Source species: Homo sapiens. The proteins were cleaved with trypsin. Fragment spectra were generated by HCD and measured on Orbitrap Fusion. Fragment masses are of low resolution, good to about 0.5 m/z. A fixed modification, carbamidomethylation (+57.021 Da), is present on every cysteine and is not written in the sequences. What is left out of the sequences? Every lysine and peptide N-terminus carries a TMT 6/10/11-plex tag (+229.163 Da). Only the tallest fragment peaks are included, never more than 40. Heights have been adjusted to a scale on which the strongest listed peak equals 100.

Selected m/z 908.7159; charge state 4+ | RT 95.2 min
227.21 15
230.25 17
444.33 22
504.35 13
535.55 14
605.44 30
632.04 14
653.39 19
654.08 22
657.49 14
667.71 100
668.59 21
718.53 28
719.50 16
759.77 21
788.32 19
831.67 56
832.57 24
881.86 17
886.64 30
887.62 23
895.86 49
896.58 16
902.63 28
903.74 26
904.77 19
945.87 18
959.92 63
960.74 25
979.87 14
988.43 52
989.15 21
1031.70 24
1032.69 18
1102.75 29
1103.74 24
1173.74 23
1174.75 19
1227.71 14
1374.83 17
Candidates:
1) QALDRPASPPAPSGSQQGPEEEAAEALLTETVR [99%]
Modifications: only the fixed ones
Calculated monoisotopic mass: 3630.8328 Da
Matched intensity: 67%
Organism: Homo sapiens
Precursor neutral mass: 3630.834 Da
Fragment assignments:
- y4, 504.35
- y5, 605.44
- b10^2, 632.04
- b4, 657.49
- b11^2, 667.71
- y6, 718.53
- y6 isotope, 719.50
- b13^2, 759.77
- b14^2, 788.32
- y7, 831.67
- y7 isotope, 832.57
- b16-H2O^2, 886.64
- b16^2, 895.86
- y8, 902.63
- b17^2, 959.92
- b18^2, 988.43
- y9, 1031.70
- y9 isotope, 1032.69
- y10, 1102.75
- y10 isotope, 1103.74
- y11, 1173.74
- y11 isotope, 1174.75